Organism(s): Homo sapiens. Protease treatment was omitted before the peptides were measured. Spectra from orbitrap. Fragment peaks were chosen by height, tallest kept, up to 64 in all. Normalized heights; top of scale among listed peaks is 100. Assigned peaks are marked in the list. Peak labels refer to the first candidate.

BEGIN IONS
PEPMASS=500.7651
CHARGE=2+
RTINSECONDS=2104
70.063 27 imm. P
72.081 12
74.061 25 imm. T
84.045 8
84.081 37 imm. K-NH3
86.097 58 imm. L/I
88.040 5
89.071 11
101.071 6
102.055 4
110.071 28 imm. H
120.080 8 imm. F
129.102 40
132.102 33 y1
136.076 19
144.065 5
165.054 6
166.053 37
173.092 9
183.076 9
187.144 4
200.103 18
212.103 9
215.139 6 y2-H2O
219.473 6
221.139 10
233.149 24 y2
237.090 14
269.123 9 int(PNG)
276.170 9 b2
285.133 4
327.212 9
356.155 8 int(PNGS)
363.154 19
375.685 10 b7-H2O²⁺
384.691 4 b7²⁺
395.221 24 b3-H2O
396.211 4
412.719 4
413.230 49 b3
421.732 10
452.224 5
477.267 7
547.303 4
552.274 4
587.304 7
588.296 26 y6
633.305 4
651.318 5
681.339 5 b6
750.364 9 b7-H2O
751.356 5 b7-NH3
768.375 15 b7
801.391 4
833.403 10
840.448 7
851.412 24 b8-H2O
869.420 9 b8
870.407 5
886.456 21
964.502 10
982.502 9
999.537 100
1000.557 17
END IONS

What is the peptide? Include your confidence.
KFHPNGSTL
How sure: 0.99
Alternative assignments: none in contention